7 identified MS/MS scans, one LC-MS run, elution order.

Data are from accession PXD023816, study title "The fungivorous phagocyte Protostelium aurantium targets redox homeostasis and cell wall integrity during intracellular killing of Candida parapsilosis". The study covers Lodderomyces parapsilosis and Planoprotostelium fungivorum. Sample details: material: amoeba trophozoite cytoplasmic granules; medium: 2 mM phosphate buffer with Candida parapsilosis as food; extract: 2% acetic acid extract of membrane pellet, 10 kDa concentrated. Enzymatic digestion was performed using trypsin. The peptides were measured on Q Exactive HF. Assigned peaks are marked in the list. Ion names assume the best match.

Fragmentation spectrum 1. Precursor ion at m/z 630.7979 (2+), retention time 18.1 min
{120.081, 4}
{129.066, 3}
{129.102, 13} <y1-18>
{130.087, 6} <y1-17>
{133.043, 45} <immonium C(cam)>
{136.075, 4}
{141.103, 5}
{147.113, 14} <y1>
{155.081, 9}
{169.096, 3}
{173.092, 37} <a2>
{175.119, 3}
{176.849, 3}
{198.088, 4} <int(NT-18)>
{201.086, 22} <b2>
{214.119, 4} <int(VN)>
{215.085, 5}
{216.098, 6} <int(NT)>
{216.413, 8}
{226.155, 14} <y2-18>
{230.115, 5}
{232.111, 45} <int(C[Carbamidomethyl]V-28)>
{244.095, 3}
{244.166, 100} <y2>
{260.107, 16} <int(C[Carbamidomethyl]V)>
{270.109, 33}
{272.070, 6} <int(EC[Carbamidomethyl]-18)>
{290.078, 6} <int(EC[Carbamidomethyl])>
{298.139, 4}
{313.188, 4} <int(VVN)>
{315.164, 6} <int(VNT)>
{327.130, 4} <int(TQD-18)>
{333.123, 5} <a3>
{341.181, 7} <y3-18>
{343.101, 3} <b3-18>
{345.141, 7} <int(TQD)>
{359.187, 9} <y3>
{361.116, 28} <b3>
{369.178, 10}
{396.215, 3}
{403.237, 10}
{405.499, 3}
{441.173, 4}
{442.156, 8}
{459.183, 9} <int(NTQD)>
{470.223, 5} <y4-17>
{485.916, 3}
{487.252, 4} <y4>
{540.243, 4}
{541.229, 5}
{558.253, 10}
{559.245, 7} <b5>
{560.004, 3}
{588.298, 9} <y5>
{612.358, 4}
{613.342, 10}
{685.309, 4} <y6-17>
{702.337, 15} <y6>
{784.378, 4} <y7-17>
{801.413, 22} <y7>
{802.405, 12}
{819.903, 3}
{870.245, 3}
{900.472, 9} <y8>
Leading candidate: AEC[Carbamidomethyl]VVNTQDPK 99%
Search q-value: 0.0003

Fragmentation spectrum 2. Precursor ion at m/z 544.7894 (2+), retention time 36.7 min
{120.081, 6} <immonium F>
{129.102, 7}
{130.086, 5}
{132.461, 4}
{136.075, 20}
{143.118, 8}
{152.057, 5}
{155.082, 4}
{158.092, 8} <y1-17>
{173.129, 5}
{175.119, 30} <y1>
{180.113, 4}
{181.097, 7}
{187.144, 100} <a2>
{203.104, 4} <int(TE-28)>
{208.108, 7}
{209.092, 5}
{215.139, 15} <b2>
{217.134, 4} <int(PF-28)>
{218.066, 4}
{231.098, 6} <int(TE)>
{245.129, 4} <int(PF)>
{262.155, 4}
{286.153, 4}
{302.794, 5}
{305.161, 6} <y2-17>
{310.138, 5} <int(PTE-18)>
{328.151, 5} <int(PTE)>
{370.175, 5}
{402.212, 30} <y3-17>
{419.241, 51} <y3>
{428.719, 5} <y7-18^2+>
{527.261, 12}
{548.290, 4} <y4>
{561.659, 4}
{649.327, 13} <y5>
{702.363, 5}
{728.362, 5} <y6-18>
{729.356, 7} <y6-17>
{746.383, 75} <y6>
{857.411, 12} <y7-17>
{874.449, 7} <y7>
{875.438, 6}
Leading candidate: TLQPTEPFR 99%
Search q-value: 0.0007

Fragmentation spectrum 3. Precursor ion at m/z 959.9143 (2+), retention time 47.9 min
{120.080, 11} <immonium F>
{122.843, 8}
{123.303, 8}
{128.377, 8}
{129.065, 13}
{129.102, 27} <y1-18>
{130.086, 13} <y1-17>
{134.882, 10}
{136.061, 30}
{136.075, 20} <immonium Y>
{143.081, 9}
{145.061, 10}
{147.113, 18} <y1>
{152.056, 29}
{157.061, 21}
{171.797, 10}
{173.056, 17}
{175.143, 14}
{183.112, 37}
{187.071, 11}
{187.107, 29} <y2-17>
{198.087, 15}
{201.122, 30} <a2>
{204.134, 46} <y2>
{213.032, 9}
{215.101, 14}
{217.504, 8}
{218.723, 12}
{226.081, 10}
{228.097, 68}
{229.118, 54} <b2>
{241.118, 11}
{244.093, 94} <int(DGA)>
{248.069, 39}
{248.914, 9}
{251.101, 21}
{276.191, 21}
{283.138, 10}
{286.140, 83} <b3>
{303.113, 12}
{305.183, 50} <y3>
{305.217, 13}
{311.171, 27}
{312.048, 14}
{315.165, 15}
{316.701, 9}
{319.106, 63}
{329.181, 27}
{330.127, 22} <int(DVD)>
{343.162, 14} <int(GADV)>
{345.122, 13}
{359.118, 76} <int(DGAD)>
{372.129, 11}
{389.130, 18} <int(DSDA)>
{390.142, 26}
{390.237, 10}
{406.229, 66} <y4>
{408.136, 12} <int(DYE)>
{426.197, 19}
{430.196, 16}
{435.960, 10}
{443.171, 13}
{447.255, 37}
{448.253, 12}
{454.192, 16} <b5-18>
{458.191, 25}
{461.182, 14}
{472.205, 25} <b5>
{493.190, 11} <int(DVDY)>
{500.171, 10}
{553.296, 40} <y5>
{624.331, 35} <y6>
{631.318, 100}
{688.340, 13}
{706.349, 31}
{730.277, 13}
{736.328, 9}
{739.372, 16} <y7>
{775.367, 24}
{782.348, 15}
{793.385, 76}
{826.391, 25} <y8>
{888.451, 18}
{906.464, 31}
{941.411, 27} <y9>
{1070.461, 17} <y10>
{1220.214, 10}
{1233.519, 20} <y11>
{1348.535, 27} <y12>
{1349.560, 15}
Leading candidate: LDGADVDYEDSDAFTTGK 99%
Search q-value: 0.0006

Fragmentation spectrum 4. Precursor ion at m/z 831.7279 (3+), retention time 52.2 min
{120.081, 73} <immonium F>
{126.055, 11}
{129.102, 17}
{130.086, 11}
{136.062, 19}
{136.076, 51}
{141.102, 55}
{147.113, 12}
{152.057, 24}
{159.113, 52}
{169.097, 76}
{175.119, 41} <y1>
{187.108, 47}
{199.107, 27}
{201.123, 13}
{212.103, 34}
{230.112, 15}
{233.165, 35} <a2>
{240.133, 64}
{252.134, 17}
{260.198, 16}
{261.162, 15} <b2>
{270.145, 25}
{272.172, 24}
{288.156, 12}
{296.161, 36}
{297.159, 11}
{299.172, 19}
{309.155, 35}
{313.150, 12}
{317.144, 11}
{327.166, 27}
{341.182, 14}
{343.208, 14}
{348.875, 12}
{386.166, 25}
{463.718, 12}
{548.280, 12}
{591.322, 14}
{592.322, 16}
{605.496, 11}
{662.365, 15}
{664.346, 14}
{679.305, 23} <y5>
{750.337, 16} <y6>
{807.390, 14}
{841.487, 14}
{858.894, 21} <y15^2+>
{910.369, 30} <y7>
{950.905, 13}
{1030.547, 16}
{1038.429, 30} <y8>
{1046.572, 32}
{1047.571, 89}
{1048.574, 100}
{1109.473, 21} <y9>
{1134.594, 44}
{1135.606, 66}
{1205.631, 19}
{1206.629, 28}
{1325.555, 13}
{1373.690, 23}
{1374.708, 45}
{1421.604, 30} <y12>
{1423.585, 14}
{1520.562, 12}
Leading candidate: FLSSSAALPPTPNTAQC[Carbamidomethyl]AC[Carbamidomethyl]MVNR 90%
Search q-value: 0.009
Apparently also in the isolation window: SVTPAASPSSLATFAPR, charge 2, m/z 830.44; its peaks: b2 187.108, y2 272.172, b3 288.156, y3 343.208, y6 662.365, y10 1046.572

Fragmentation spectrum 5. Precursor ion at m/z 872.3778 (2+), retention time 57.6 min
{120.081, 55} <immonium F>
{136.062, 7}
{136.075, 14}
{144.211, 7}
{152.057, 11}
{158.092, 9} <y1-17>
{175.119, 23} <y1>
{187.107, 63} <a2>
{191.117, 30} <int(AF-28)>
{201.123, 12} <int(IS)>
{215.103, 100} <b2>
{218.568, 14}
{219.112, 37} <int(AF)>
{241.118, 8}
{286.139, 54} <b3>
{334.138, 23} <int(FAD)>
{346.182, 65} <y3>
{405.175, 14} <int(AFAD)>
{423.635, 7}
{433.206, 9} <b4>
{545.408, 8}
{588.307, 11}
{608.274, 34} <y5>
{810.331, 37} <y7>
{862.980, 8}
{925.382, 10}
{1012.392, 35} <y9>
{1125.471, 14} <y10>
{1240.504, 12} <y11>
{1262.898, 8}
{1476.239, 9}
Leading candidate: DVAFADISDSDFDGNR 99%
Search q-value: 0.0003

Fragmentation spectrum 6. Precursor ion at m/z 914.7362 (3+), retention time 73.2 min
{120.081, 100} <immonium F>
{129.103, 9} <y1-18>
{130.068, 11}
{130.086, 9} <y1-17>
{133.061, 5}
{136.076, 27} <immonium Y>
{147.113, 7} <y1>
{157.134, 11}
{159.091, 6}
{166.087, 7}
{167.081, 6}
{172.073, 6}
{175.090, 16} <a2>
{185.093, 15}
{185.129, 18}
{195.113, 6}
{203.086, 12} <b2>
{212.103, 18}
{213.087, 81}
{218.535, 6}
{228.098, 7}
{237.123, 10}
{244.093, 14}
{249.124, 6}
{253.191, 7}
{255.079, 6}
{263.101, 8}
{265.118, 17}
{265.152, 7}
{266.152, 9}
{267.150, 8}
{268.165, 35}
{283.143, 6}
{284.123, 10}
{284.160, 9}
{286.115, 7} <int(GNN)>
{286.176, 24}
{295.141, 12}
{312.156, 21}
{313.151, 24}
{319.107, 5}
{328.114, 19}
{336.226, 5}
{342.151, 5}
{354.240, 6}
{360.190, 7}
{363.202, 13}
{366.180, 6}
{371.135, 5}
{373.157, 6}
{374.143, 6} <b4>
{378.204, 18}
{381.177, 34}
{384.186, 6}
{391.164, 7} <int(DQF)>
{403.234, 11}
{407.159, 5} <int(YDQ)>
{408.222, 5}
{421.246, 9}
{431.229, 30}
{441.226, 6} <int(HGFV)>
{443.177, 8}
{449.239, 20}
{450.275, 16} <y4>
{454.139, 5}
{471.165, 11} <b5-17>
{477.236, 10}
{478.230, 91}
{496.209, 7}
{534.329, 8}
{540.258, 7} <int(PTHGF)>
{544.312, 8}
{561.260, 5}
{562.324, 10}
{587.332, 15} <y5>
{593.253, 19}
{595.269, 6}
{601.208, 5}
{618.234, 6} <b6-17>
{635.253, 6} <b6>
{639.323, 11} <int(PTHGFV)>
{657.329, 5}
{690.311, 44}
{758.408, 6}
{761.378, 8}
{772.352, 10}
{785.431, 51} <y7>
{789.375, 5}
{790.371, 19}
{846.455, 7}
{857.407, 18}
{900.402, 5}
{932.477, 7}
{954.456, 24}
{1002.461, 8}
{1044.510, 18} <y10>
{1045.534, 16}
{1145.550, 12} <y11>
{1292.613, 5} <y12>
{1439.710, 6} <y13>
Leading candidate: MAGNNFYDQFDFFTGSDPTHGFVK 90%
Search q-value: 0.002

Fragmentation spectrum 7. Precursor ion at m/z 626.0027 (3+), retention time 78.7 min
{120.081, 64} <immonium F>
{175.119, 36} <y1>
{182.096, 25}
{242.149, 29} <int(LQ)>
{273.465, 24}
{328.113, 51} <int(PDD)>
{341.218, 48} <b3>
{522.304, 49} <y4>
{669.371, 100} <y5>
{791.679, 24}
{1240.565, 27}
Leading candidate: VLQLQNAPDDIFSFIR 90%
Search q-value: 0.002